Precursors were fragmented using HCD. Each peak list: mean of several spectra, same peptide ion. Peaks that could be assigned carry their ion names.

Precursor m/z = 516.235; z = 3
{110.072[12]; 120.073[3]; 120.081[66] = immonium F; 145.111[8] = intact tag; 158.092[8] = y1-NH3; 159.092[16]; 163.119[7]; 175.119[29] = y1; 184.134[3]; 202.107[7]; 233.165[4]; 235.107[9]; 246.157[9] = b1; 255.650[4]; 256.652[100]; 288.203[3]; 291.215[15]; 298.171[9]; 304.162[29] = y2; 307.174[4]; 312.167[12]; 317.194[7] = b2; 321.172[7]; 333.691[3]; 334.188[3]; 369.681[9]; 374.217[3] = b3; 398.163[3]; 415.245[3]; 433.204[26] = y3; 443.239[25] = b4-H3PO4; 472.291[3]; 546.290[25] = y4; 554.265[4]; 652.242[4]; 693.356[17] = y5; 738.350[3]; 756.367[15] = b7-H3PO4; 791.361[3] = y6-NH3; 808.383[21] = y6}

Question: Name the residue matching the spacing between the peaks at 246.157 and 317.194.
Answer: For a gap of 71.037, the match is alanine (A), with residue mass 71.037.

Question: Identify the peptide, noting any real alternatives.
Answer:
1. [iTRAQ4plex]-TAGS[Phospho]PTDFLEER, probability 98%

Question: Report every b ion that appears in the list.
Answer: b1, b2 and b3.